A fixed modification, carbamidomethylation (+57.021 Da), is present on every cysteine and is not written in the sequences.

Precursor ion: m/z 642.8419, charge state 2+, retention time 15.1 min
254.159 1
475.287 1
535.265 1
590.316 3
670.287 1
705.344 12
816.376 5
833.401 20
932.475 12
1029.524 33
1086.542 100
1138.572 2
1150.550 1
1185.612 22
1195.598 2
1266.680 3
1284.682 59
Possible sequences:
- VVGPVQDDQSLK (confidence 99%)
Molecular formula: C55H93N15O20 | Mass error: -2.2 ppm | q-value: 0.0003 | Precursor neutral mass: 1283.669 Da | Residues whose order the peaks leave open: Q9-L11
Interpreted peaks:
ion	m/z
y4	475.287
y10-NH3^2	535.265
y5	590.316
y6	705.344
y7-NH3	816.376
y7	833.401
y8	932.475
y9	1029.524
y10	1086.542
b11	1138.572
y11	1185.612
precursor	1284.682

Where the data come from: Species: Phytophthora nicotianae. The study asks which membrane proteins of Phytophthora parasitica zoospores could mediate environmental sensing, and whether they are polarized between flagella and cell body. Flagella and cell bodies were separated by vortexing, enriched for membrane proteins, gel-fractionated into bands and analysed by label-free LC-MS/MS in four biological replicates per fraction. Conditions of this sample: material: zoospore cell body membrane fraction; time: zoospore stage; medium: V8 liquid medium, then 2% water agar for 7 days, zoospores released in water; extract: membrane-enriched (Mem-PER), SDS-PAGE gel band in-gel tryptic digest. Proteins were cut into peptides with trypsin. Instrument used: timsTOF Pro.